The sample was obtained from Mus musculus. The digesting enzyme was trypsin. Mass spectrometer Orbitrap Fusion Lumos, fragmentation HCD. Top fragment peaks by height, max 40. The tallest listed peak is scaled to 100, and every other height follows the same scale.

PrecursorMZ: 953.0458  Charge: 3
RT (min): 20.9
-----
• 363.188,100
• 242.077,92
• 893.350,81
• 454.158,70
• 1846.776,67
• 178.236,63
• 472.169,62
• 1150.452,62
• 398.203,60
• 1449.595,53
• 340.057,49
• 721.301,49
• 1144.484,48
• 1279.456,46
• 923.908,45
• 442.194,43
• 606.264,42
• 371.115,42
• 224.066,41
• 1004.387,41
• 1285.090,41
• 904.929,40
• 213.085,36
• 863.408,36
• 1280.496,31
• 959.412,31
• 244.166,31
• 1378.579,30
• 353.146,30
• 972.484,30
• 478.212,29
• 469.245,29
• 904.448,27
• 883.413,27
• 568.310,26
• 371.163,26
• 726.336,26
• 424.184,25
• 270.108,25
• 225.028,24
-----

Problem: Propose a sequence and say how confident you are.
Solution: S[Phospho]GDETPGSEAPGDKAVEEQGDDQDSEK
P(correct): 90%
Competing matches: SGDET[Phospho]PGSEAPGDKAVEEQGDDQDSEK (10%)
The fragments leave the site open.

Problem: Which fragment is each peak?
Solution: 225.03 is b2, 242.08 is b3-H3PO4, 270.11 is internal PGD, 340.06 is b3, 363.19 is y3, 371.12 is b4-H3PO4, 398.20 is internal PGDK, 442.19 is internal PGSEA, 469.25 is internal PGDKA, 472.17 is b5-H3PO4, 478.21 is y4, 568.31 is internal PGDKAV, 606.26 is y5, 721.30 is y6, 893.35 is y8, 923.91 is y17++, 959.41 is y18++, 1004.39 is y9-NH3, 1144.48 is y22++, 1150.45 is y10, 1378.58 is y12, 1449.60 is y13, 1846.78 is y17

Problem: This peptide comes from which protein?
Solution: Heterogeneous nuclear ribonucleoprotein U-like protein 2 (Hnrnpul2, Q00PI9), residues 159 to 185.

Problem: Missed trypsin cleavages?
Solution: 1 altogether: after K14.

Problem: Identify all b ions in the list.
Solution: b2 and b3.

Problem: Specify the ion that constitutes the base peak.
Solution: m/z 363.188 is identified as y3, representing the last 3 residues (SEK), charge 1+.